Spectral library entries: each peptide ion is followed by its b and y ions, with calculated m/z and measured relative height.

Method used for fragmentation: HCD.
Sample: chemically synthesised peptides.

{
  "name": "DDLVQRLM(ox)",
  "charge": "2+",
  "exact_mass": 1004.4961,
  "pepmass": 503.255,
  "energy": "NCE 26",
  "mz_values": [166.0532, 231.0612, 279.1373, 331.6863, 344.1452, 388.2284, 435.2384, 443.2137, 445.7419, 563.2970, 662.3654, 727.3734, 775.4495, 840.4574],
  "intensity_values": [113, 164, 75, 52, 558, 127, 209, 130, 9, 1000, 612, 101, 110, 86],
  "label": ["y1", "b2", "y2", "y5²⁺", "b3", "y6²⁺", "y3", "b4", "y7²⁺", "y4", "y5", "b6", "y6", "b7"]
}

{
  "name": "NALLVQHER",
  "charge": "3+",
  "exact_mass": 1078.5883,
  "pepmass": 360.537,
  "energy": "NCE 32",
  "mz_values": [175.1190, 186.0873, 221.1139, 299.1714, 304.1616, 334.6774, 391.2194, 441.2205, 569.2791, 668.3475, 781.4315],
  "intensity_values": [812, 128, 85, 59, 317, 478, 364, 775, 1000, 750, 218],
  "label": ["y1", "b2", "y3²⁺", "b3", "y2", "y5²⁺", "y6²⁺", "y3", "y4", "y5", "y6"]
}

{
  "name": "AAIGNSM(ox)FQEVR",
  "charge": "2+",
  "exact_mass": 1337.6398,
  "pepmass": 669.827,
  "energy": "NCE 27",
  "mz_values": [143.0815, 175.1190, 256.1656, 274.1874, 313.1870, 403.2299, 413.1998, 427.2299, 456.7158, 513.7373, 514.2620, 531.2885, 542.2480, 598.7900, 634.3086, 678.3569, 808.3658, 825.3923, 912.4244, 936.4244, 1026.4673, 1065.4669, 1083.4888, 1164.5354, 1196.5729],
  "intensity_values": [118, 197, 138, 203, 89, 202, 14, 49, 79, 80, 46, 182, 157, 910, 80, 307, 22, 234, 380, 18, 274, 55, 1000, 20, 97],
  "label": ["b2", "y1", "b3", "y2", "b4", "y3", "y6²⁺", "b5", "y7²⁺", "y8²⁺", "b6", "y4", "y9²⁺", "y10²⁺", "y11²⁺", "y5", "b8", "y6", "y7", "b9", "y8", "b10", "y9", "b11", "y10"]
}

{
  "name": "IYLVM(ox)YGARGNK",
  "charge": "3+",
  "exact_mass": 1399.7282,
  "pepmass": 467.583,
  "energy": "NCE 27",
  "mz_values": [147.1128, 261.1557, 277.1547, 301.6721, 318.1772, 383.2037, 390.2387, 456.7214, 489.3072, 506.2556, 545.3154, 562.7977, 602.3369, 636.3425, 644.3293, 765.4002, 912.4356, 1011.5040],
  "intensity_values": [23, 7, 323, 5, 13, 20, 25, 306, 3, 419, 17, 1000, 110, 15, 567, 160, 123, 32],
  "label": ["y1", "y2", "b2", "y6²⁺", "y3", "y7²⁺", "b3", "y8²⁺", "b4", "y9²⁺", "y5", "y10²⁺", "y6", "b5", "y11²⁺", "y7", "y8", "y9"]
}

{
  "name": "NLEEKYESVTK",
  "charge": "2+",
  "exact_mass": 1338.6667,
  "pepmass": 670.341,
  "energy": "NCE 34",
  "mz_values": [147.1128, 228.1343, 248.1605, 347.2289, 357.1768, 427.7346, 434.2609, 486.2195, 492.2558, 497.2298, 556.7772, 563.3035, 597.2878, 613.3192, 614.3144, 726.3668, 777.3777, 854.4618, 906.4203, 983.5044, 993.4524, 1092.5208, 1112.5470, 1225.6311],
  "intensity_values": [510, 908, 1000, 92, 455, 82, 453, 100, 83, 17, 127, 332, 57, 295, 40, 815, 92, 452, 99, 571, 117, 65, 848, 33],
  "label": ["y1", "b2", "y2", "y3", "b3", "y7²⁺", "y4", "b4", "y8²⁺", "b8²⁺", "y9²⁺", "y5", "b10²⁺", "y10²⁺", "b5", "y6", "b6", "y7", "b7", "y8", "b8", "b9", "y9", "y10"]
}

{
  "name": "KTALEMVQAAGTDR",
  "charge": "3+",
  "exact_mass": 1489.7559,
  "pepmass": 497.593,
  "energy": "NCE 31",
  "mz_values": [175.1190, 260.1297, 290.1459, 359.6776, 387.2149, 391.1936, 414.2711, 448.2150, 451.2442, 486.7628, 519.2521, 543.3137, 590.2892, 674.3542, 718.3478, 773.4226, 817.4163, 901.4811, 972.5182],
  "intensity_values": [219, 41, 39, 16, 52, 85, 66, 840, 65, 16, 784, 336, 1000, 882, 434, 378, 49, 163, 66],
  "label": ["y1", "y5²⁺", "y2", "y7²⁺", "b7²⁺", "y3", "b4", "y4", "b8²⁺", "b9²⁺", "y5", "b5", "y6", "b6", "y7", "b7", "y8", "b8", "b9"]
}

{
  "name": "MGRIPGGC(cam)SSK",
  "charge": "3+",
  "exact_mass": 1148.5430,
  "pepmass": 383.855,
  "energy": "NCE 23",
  "mz_values": [147.1128, 189.0692, 229.6308, 234.1448, 241.1074, 269.6181, 278.1572, 306.6679, 321.1768, 335.1787, 345.1703, 346.6552, 403.1973, 415.1940, 458.2544, 458.7100, 481.2075, 481.2478, 502.2260, 509.7585, 538.2290, 595.2504, 612.3286, 669.3501, 692.3032, 805.3873, 829.3807],
  "intensity_values": [11, 2, 12, 9, 4, 6, 15, 12, 18, 5, 19, 66, 3, 4, 56, 3, 6, 11, 2, 1000, 29, 74, 7, 6, 33, 4, 1],
  "label": ["y1", "b2", "b4²⁺", "y2", "y4²⁺", "y5²⁺", "b5²⁺", "b6²⁺", "y3", "b7²⁺", "b3", "y7²⁺", "y8²⁺", "b8²⁺", "b4", "b9²⁺", "y4", "y9²⁺", "b10²⁺", "y10²⁺", "y5", "y6", "b6", "b7", "y7", "y8", "b8"]
}

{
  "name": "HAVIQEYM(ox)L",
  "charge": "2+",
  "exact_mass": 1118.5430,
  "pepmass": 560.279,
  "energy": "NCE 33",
  "mz_values": [132.1019, 209.1033, 275.1608, 279.1373, 308.1717, 339.6821, 421.2558, 442.2006, 549.3143, 678.3569, 841.4203],
  "intensity_values": [121, 289, 55, 299, 269, 116, 263, 40, 265, 1000, 386],
  "label": ["y1", "b2", "b5²⁺", "y2", "b3", "b6²⁺", "b4", "y3", "b5", "b6", "b7"]
}

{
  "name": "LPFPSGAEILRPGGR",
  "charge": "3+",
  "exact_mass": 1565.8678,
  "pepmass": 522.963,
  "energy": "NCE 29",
  "mz_values": [175.1190, 211.1441, 358.2125, 384.7456, 386.2146, 449.2669, 455.2653, 484.7854, 513.2961, 542.3157, 556.8122, 605.3386, 670.3559, 678.8727, 727.3992, 799.3985, 912.4825],
  "intensity_values": [3, 82, 32, 9, 15, 3, 2, 5, 27, 2, 99, 1000, 12, 310, 92, 2, 1],
  "label": ["y1", "b2", "b3", "y7²⁺", "y4", "y8²⁺", "b4", "y9²⁺", "y10²⁺", "y5", "y11²⁺", "y12²⁺", "b7", "y13²⁺", "y14²⁺", "b8", "b9"]
}

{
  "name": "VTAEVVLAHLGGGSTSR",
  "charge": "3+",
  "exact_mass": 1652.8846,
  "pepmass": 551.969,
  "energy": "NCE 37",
  "mz_values": [175.1190, 201.1234, 262.1510, 272.1605, 363.1987, 401.2031, 436.2227, 450.2307, 471.7412, 500.2715, 507.2521, 528.2833, 564.2736, 577.8174, 599.3399, 621.2951, 627.3517, 691.8730, 727.3915, 734.3792, 777.9153, 871.4380, 942.4752, 1055.5592, 1154.6277, 1253.6960, 1382.7386],
  "intensity_values": [82, 361, 27, 54, 21, 188, 434, 18, 173, 56, 35, 174, 127, 171, 2, 1000, 89, 56, 74, 631, 25, 469, 425, 258, 112, 20, 7],
  "label": ["y1", "b2", "y2", "b3", "y3", "b4", "y9²⁺", "y4", "y10²⁺", "b5", "y5", "y11²⁺", "y6", "y12²⁺", "b6", "y7", "y13²⁺", "y14²⁺", "y15²⁺", "y8", "y16²⁺", "y9", "y10", "y11", "y12", "y13", "y14"]
}